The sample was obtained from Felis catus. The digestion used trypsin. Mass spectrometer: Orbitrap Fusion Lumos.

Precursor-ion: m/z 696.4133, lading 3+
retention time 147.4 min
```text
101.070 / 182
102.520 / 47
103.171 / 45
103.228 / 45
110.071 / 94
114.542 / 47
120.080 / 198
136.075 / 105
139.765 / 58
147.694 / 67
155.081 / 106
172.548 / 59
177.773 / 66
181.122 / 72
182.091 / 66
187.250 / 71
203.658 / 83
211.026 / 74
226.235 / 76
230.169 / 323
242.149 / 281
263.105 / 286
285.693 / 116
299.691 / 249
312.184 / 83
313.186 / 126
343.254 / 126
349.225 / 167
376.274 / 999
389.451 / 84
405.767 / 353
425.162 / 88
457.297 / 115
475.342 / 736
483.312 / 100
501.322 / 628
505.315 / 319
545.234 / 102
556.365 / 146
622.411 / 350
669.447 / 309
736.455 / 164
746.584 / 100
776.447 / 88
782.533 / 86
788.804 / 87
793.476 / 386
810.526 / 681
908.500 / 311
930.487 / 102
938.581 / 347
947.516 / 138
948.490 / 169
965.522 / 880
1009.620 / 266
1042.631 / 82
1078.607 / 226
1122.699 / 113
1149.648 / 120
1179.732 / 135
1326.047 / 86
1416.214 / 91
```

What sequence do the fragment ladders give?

Converting the precursor at m/z 696.4133 (3+) to neutral mass gives 2086.218 Da.

y ladder, starting at 19.018 for water plus a proton, read from the C-terminus:
y1 376.274: +357.256 = K(+229.16)
y2 475.342: +99.068 = V
y3 622.411: +147.069 = F
y4 736.455: +114.044 = N
y5 793.476: +57.021 = G
y6 908.500: +115.024 = D
y7 965.522: +57.022 = G
y8 1078.607: +113.085 = L/I
y9 1149.648: +71.041 = A
Intact peptide (MH+) less the final y ion: 937.58 = an unresolved gap

b ladder, read from the N-terminal end, beginning with a proton (1.007):
b1 343.254: +342.247 = L/I with the terminal +229.16
b3 501.322: +158.068 = perhaps A + S, or G + T (order unknown)
b(n) 810.526: +309.204 = an unresolved gap
b(n) 938.581: +128.055 = Q
b(n) 1009.620: +71.039 = A
b(n) 1122.699: +113.079 = L/I
b(n) 1179.732: +57.033 = G

Partial sequence: [TMT6plex]-L[158.068 Da][309.204 Da]QALGDGNFVK[TMT6plex]. L stands for leucine or isoleucine, which have the same mass.

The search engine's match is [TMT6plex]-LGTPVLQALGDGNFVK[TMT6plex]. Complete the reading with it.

The gap of 158.068 is GT, calculated 158.069.
The gap of 309.204 is PVL, calculated 309.205.
Calculated mass 2086.219 Da; observed 2086.218 Da.

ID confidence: 0.99
Peak labels: 101.07 -> Q immonium | 120.08 -> F immonium | 230.17 -> cleaved tag | 242.15 -> int. LQ | 313.19 -> int. LQA | 343.25 -> b1 | 376.27 -> y1 | 475.34 -> y2 | 483.31 -> b3-H2O | 501.32 -> b3 | 622.41 -> y3 | 736.46 -> y4 | 776.45 -> y5-NH3 | 782.53 -> a6 | 793.48 -> y5 | 810.53 -> b6 | 908.50 -> y6 | 938.58 -> b7 | 947.52 -> y7-H2O | 948.49 -> y7-NH3 | 965.52 -> y7 | 1009.62 -> b8 | 1078.61 -> y8 | 1122.70 -> b9 | 1149.65 -> y9 | 1179.73 -> b10